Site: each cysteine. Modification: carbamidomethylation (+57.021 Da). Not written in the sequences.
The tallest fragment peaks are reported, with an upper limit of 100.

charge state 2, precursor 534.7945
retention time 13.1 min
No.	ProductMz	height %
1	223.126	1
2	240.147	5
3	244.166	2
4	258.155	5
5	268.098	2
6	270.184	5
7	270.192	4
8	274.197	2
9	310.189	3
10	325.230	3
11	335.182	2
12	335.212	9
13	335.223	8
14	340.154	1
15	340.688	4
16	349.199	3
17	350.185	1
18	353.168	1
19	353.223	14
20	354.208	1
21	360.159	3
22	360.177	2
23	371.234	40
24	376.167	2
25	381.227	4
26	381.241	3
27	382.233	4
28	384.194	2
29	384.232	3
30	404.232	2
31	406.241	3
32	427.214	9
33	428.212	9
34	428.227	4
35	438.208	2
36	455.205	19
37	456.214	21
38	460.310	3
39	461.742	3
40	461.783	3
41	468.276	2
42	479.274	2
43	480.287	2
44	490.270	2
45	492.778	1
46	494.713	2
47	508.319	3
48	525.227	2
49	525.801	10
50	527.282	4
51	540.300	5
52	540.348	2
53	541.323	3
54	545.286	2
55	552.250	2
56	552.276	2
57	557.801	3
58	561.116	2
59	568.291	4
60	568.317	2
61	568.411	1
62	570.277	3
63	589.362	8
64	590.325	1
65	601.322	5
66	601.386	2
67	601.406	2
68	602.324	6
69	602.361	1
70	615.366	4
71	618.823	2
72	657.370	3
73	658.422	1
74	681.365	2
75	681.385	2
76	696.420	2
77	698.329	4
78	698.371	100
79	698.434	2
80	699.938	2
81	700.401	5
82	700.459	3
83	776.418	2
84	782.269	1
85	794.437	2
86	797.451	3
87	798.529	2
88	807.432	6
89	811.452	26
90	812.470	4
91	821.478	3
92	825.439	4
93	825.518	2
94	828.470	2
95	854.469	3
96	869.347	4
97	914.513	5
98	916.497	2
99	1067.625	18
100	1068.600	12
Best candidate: EKLPGYHPK (98%)
Mods: none; Formula: C50H77N13O13; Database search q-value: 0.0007; Protein's organism: Arabidopsis thaliana
Assigned peaks: 244.166 (y2), 353.223 (b3-H2O), 354.208 (b3-NH3), 371.234 (b3), 381.227 (y3), 455.205 (internal PGYH), 461.742 (b8^2), 468.276 (b4), 525.801 (prec-H2O^2), 601.322 (y5), 698.371 (y6), 794.437 (y7-NH3), 807.432 (b7-H2O), 811.452 (y7), 825.439 (b7)

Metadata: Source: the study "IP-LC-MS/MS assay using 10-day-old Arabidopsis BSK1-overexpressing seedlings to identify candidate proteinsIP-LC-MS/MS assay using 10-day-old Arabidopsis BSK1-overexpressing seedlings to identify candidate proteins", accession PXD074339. The sample was taken from Arabidopsis thaliana. Sample conditions: material: seedlings; time: 10 days; extract: anti-GFP immunoprecipitation. The proteins were cleaved with trypsin. For these measurements the instrument was timsTOF Pro and fragmentation was done by CID.